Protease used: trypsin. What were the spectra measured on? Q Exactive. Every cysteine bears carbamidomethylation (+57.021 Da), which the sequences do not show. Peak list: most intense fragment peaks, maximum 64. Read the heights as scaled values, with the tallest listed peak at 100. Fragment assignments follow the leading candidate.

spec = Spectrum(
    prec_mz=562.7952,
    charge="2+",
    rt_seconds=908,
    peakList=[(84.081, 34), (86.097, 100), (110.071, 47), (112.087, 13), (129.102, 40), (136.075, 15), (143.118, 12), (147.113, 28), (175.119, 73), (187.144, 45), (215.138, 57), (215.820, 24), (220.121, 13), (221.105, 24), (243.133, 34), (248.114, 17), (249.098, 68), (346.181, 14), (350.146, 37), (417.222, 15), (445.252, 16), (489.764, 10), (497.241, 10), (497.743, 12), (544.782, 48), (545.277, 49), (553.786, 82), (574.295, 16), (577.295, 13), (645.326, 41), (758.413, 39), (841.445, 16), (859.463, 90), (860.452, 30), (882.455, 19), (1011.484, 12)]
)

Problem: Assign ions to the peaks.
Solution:
- 86.097: imm L/I
- 110.071: imm H
- 112.087: imm R-NH3
- 175.119: y1
- 187.144: int. TL-CO
- 215.138: int. TL
- 248.114: b2-H2O
- 249.098: b2-NH3
- 346.181: y3
- 350.146: b3-NH3
- 445.252: y4
- 489.764: y9-H2O++
- 553.786: p-H2O++
- 574.295: y5
- 645.326: y6
- 758.413: y7
- 841.445: y8-H2O
- 859.463: y8

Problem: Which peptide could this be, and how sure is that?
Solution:
- QHTLAEVGNR (confidence 0.99)

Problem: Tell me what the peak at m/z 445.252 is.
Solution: m/z 445.252: y4, the last 4 residues (VGNR), charge 1+.